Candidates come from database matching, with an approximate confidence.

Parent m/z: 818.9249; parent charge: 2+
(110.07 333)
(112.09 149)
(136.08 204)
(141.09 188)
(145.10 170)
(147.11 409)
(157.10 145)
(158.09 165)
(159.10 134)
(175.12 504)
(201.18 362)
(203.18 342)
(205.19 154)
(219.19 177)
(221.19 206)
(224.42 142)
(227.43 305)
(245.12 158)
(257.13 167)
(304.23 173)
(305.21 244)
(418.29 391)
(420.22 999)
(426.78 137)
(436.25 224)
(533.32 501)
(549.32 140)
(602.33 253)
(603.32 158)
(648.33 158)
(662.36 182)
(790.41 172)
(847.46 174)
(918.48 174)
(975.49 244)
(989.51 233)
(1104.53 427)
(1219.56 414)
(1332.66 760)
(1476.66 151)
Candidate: (itraq8)-LDEANAALDSASR
Conf.: 0.99
Mass error: -1.1 ppm
Intensity explained: 49%
Bond coverage: 8 of 12
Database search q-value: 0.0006
Explained peaks: [(112.09, "Imm-R-NH3"), (158.09, "y1-NH3"), (175.12, "y1"), (245.12, "y2-NH3"), (305.21, "whole tag"), (418.29, "b1"), (420.22, "y4"), (533.32, "b2"), (648.33, "y6"), (662.36, "b3"), (790.41, "y8"), (847.46, "b5"), (918.48, "b6"), (975.49, "y10"), (989.51, "b7"), (1104.53, "y11"), (1219.56, "y12")]

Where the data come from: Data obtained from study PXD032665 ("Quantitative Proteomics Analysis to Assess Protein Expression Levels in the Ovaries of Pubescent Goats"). Sample origin: Capra hircus. The protease here was trypsin. What were the spectra measured on? Q Exactive HF.